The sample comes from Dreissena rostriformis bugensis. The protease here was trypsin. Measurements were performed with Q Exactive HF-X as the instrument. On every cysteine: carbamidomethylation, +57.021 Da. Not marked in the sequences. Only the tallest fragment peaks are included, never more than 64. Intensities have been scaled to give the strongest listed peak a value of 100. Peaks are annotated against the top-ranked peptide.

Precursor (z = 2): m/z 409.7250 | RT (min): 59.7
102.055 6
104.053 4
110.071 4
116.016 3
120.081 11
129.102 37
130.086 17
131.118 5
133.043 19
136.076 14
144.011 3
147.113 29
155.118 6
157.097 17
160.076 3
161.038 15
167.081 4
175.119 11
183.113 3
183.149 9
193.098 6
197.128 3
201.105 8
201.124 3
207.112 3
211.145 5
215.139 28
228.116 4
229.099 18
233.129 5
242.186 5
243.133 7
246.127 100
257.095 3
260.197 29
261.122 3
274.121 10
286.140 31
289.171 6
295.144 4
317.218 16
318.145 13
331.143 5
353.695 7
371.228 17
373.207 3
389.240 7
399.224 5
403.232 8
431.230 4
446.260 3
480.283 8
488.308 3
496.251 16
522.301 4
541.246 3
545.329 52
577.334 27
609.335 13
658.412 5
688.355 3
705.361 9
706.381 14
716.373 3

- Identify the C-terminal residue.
  K, lysine.

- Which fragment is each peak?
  {"147.113": "y1 +K", "260.197": "y2 +L", "389.240": "y3 +E", "488.308": "y4 +V", "545.329": "y5 +G", "658.412": "y6 +I", "274.121": "b2 +CI", "331.143": "b3 +G", "129.102": "y1-H2O", "130.086": "y1-NH3", "242.186": "y2-H2O", "371.228": "y3-H2O", "541.246": "b5-H2O", "133.043": "a1", "246.127": "a2", "286.140": "internal GVE", "399.224": "internal IGVE", "102.055": "E immonium"}

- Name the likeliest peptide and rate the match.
  1) CIGVELK - confident

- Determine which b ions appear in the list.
  b2 and b3.

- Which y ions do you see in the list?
  y1, y2, y3, y4, y5 and y6.